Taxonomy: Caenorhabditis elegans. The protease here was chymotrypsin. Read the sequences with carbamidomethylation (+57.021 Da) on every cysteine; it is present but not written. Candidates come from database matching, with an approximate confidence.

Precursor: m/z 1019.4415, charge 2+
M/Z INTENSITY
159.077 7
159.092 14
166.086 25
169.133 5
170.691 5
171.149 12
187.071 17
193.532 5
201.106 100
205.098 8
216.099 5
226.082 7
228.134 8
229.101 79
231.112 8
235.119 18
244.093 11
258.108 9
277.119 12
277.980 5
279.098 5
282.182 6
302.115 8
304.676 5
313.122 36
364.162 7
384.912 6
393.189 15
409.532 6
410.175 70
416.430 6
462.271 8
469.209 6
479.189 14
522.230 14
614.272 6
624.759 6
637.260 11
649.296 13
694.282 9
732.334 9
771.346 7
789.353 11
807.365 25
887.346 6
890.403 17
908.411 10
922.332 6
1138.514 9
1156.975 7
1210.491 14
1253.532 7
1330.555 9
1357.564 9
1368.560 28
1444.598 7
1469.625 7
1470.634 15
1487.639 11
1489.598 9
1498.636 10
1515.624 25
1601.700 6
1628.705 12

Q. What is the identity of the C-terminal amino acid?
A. Tyrosine, symbol Y.

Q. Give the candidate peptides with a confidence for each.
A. ASPHEDGLTTEDDFLPMY, 0.99

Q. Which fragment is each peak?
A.
* 410.18 = y3
* 313.12 = y2
* 1368.56 = b13
* 1515.62 = b14
* 807.37 = b8
* 890.40 = b9-H2O
* 393.19 = b4
* 522.23 = b5
* 479.19 = int. PHED
* 649.30 = int. PHEDGL
* 1628.71 = b15
* 1487.64 = a14
* 637.26 = b6
* 789.35 = b8-H2O
* 908.41 = b9
* 1498.64 = y13-H2O
* 1138.51 = b11
* 694.28 = b7
* 228.13 = a3
* 364.16 = int. PHE
* 1253.53 = b12
* 159.08 = b2

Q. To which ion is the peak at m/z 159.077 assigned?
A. What appears at m/z 159.077 is b2, namely the first 2 residues (AS), charge 1+.

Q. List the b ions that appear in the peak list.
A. b2, b4, b5, b6, b7, b8, b9, b11, b12, b13, b14 and b15.

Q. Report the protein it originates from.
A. KH domain-containing protein akap-1 (akap-1, Q09285), residues 514 to 531.

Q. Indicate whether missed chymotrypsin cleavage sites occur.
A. Cleavage did not occur after L8 and F14; the total is 2.